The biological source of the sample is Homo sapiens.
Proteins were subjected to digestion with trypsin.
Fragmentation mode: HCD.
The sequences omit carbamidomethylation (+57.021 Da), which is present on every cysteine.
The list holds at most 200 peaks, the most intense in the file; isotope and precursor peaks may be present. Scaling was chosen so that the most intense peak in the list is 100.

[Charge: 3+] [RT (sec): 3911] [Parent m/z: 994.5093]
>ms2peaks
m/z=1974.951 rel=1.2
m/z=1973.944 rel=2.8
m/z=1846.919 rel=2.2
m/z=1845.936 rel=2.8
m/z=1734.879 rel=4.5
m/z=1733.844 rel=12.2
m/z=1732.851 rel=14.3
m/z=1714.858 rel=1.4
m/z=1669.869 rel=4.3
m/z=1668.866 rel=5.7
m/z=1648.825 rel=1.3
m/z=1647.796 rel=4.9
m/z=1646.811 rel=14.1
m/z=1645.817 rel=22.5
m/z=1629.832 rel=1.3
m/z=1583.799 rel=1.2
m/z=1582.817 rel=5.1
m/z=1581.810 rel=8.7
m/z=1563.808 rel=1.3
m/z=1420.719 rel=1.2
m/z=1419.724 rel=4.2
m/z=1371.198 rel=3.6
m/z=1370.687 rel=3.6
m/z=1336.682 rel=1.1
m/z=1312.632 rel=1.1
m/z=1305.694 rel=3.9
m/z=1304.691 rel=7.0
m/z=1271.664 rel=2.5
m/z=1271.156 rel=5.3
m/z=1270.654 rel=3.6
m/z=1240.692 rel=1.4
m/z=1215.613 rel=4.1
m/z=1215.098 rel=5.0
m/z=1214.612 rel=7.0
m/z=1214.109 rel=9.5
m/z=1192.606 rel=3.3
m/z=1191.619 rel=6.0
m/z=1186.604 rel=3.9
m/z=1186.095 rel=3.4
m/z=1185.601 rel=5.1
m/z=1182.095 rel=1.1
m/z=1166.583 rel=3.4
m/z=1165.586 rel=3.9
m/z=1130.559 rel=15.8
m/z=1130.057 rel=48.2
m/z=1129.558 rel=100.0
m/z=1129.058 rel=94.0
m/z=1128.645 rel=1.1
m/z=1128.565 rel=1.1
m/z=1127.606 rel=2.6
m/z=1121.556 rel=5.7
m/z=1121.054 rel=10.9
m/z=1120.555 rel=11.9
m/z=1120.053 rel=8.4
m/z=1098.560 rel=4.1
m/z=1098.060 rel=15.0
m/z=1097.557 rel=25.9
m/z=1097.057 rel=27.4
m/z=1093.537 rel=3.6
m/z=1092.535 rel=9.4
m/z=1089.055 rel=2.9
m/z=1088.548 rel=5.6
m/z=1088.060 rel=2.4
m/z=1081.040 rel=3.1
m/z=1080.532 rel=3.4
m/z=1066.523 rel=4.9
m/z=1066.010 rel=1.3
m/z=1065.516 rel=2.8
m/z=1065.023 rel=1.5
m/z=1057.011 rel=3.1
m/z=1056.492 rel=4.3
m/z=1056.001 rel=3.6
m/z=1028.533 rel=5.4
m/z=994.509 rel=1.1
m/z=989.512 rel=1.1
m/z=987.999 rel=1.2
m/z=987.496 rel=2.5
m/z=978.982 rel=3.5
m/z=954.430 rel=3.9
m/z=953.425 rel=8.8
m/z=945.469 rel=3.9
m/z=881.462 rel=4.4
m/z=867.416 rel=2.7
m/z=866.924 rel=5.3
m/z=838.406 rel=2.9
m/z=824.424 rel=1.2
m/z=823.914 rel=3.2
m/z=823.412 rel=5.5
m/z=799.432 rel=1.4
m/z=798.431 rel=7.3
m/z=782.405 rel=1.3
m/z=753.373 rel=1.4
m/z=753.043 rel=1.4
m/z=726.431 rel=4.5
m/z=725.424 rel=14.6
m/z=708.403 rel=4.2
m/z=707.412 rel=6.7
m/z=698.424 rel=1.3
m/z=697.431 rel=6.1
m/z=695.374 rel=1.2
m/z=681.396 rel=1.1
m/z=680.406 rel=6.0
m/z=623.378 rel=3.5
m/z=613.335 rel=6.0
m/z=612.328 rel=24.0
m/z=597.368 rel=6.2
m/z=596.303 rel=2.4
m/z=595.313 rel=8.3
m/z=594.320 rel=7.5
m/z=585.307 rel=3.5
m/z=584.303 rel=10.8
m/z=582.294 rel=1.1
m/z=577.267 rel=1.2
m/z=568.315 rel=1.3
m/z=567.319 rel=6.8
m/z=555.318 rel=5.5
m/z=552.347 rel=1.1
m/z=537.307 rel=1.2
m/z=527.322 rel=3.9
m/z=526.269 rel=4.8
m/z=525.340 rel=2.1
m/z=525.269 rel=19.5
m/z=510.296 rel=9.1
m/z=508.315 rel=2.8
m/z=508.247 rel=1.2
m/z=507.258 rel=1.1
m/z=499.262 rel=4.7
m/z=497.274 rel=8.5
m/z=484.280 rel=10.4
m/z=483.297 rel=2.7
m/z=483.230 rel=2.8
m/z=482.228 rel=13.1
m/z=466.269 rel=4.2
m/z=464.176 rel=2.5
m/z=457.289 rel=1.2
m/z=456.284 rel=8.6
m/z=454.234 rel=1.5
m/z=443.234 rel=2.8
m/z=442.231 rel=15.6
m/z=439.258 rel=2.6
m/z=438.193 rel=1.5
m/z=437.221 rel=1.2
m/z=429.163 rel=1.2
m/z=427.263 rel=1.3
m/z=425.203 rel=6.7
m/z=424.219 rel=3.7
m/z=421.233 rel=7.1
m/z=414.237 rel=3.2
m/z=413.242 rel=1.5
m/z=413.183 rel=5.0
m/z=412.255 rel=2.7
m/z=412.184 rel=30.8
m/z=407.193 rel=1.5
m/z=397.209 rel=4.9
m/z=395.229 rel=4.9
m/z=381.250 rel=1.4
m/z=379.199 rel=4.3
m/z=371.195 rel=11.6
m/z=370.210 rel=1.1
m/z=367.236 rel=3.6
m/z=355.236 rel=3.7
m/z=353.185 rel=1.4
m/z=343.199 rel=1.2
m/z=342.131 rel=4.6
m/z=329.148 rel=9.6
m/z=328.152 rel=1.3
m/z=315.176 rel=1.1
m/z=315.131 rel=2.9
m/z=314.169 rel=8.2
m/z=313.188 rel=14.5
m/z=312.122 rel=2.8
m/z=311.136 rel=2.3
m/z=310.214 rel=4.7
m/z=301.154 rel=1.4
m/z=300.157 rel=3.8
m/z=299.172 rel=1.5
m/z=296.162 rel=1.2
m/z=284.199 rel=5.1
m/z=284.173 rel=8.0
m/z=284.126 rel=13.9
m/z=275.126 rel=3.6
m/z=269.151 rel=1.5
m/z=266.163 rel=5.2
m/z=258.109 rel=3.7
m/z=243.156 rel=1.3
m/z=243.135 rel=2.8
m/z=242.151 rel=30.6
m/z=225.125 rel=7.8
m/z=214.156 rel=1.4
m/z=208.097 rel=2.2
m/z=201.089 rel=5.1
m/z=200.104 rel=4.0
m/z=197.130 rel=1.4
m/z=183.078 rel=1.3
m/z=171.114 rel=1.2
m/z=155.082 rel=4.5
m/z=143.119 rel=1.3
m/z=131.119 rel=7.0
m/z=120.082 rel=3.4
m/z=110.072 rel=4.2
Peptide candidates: {"LQAELGIPGEQISPEDIVFM(ox)TIYHHK": "99%"}
Modified residues: oxidation on M20; Calculated mass: 2980.5004 Da; Error: +1.9 ppm; Share of listed intensity explained: 75%; Backbone bonds with an ion: 20 of 25; Organism: Homo sapiens; Residues the ladder does not order: L1-Q2, G9-E10, P14-E15, T21-I22, H25-K26
Fragment matches: imm. H = 110.072 | imm. F = 120.082 | int LG-CO = 143.119 | int PG = 155.082 | int LG = 171.114 | int AE-H2O = 183.078 | int QA = 200.104 | int AE = 201.089 | a2 = 214.156 | b2-NH3 = 225.125 | b2 = 242.151 | int EL = 243.135 | b2 isotope = 243.156 | int EQ = 258.109 | y2-H2O = 266.163 | int HH = 275.126 | int PGE = 284.126 | y2 = 284.173 | int LGI = 284.199 | b3-NH3 = 296.162 | int ELG = 300.157 | int QAE-H2O = 311.136 | b3 = 313.188 | int GEQ = 315.131 | int QAE = 329.148 | int PED = 342.131 | int EQI-H2O = 353.185 | int EQI = 371.195 | int LGIP = 381.250 | int IPGE = 397.209 | int PGEQ = 412.184 | int ELGI = 413.242 | a4 = 414.237 | y3 = 421.233 | b4-H2O = 424.219 | b4-NH3 = 425.203 | int SPED = 429.163 | int YHH = 438.193 | b4 = 442.231 | b4 isotope = 443.234 | int PGEQI = 525.269 | int PGEQI isotope = 526.269 | a5 = 527.322 | b5-H2O = 537.307 | b5 = 555.318 | y4 = 584.303 | y4 isotope = 585.307 | b6-H2O = 594.320 | b6-NH3 = 595.313 | y9++ = 596.303 | a7 = 697.431 | b7-H2O = 707.412 | b7-NH3 = 708.403 | b7 = 725.424 | b7 isotope = 726.431 | y6 = 798.431 | y6 isotope = 799.432 | y13++ = 823.412 | y13++ isotope = 823.914 | y14++ = 866.924 | y7-CH4SO = 881.462 | y7 = 945.469 | y16-NH3++ = 978.982 | y16++ = 987.496 | y16++ isotope = 987.999 | precursor+++ = 994.509 | y8-CH4SO = 1028.533 | y18++ = 1080.532 | y18++ isotope = 1081.040 | y8 = 1092.535 | y8 isotope = 1093.537 | y19-CH4SO++ = 1097.057 | y19-CH4SO++ isotope = 1097.557 | y19-CH4SO++ 2nd isotope = 1098.060 | y19-CH4SO++ 3rd isotope = 1098.560 | y19-H2O++ = 1120.053 | y19-H2O++ isotope = 1120.555 | y19-H2O++ 2nd isotope = 1121.054 | y19-H2O++ 3rd isotope = 1121.556 | y9-CH4SO = 1127.606 | y19++ = 1129.058 | y19++ isotope = 1129.558 | y19++ 2nd isotope = 1130.057 | y19++ 3rd isotope = 1130.559 | y20++ = 1185.601 | y20++ isotope = 1186.095 | y20++ 2nd isotope = 1186.604 | y9 = 1191.619 | y21++ = 1214.109 | y21++ isotope = 1214.612 | y10-CH4SO = 1240.692 | y22++ = 1270.654 | y22++ isotope = 1271.156 | y22++ 2nd isotope = 1271.664 | y10 = 1304.691 | y10 isotope = 1305.694 | y24++ = 1370.687 | y24++ isotope = 1371.198 | y11 = 1419.724 | y11 isotope = 1420.719 | y13-CH4SO = 1581.810 | y13-CH4SO isotope = 1582.817 | y13 = 1645.817 | y13 isotope = 1646.811 | y14-H2O = 1714.858 | y14 = 1732.851 | y14 isotope = 1733.844 | y15 = 1845.936